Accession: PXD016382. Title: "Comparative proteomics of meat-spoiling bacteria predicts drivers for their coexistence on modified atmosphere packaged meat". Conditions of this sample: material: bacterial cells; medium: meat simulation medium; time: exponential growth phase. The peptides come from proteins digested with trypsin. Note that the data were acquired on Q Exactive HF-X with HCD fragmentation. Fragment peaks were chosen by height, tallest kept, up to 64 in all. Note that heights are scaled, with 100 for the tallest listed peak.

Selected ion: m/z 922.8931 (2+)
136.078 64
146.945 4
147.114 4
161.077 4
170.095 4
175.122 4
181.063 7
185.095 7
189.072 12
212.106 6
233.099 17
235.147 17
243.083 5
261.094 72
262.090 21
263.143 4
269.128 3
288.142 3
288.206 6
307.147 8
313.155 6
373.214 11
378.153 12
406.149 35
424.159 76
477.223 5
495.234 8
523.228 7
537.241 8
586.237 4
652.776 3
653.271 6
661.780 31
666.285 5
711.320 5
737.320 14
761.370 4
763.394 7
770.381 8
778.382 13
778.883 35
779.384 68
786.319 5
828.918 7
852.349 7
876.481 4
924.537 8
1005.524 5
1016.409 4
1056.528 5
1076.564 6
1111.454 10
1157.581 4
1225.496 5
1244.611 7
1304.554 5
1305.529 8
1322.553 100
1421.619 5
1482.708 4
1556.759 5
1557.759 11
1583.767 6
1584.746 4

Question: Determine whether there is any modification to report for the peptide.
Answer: Yes (carbamidomethylation on C15).

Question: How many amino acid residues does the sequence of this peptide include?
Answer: 16 residues long.

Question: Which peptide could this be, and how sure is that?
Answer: EMYVPNGMADAETEC(cam)K (confidence 0.99)

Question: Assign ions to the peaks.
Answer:
mz,ion
136.08,imm. Y
147.11,y_1
161.08,internal GM-CO
189.07,internal GM
212.11,internal PN
233.10,a_2
235.15,internal YV-CO
243.08,b_2-H2O
261.09,b_2
263.14,internal YV
269.13,internal PNG
307.15,y_2
406.15,b_3-H2O
424.16,b_3
495.23,a_4
523.23,b_4
537.24,y_4
586.24,internal PNGMAD
652.78,y_12-H2O(2+)
653.27,y_12-NH3(2+)
661.78,y_12(2+)
666.29,y_5
711.32,y_13(2+)
737.32,y_6
852.35,y_7
1111.45,y_10
1225.50,y_11
1305.53,y_12-NH3
1322.55,y_12
1421.62,y_13
Apparently also in the isolation window: NM(ox)TGSDFAEITSTTPEK (2+, m/z 922.93): b_2 262.09, y_3 373.21, y_7 763.39, y_8 876.48, y_9 1005.52, y_10 1076.56, y_14 1482.71, y_15 1583.77